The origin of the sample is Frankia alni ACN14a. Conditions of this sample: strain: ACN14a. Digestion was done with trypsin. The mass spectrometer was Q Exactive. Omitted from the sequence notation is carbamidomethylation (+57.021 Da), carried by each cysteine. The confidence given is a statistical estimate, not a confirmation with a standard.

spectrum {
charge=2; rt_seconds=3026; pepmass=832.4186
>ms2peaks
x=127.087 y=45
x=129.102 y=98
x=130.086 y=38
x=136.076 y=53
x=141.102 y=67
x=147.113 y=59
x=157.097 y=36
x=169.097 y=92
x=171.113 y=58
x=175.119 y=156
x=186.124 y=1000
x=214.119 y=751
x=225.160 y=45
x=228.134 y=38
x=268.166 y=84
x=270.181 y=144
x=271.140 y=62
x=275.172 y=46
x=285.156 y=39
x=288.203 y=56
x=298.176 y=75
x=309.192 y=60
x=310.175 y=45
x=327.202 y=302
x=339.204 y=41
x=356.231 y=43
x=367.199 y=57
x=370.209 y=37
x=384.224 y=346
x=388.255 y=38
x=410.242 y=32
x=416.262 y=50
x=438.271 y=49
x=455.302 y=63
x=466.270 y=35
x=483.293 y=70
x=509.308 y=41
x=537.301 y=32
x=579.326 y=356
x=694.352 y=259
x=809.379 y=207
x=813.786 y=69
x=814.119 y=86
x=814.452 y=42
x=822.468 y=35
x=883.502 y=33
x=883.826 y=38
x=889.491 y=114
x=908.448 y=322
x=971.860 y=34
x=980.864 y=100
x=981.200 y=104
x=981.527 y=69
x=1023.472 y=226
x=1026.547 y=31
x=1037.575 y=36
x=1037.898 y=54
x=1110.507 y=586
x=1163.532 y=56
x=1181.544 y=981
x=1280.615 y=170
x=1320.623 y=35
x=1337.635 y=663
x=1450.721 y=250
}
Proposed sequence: NVLGVASDVDDYQIR - 0.99
Mass error: +0.8 ppm | Bond coverage: 13 of 14 | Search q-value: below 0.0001 | Protein: Uncharacterized protein (FRAAL4662, Q0RGT2) | Organism: Frankia alni | Order taken from the database: N1-V2
Annotated peaks:
175.119: y1
288.203: y2
416.262: y3
579.326: y4
694.352: y5
809.379: y6
908.448: y7
1023.472: y8
1110.507: y9
1181.544: y10
1280.615: y11
1337.635: y12
1450.721: y13
214.119: b2
327.202: b3
384.224: b4
483.293: b5
1163.532: y10-H2O
309.192: b3-H2O
310.175: b3-NH3
367.199: b4-NH3
466.270: b5-NH3
537.301: b6-NH3
186.124: a2
356.231: a4
129.102: internal GV-CO
157.097: internal GV
171.113: internal LG
228.134: internal GVA
270.181: internal VLG
136.076: immonium Y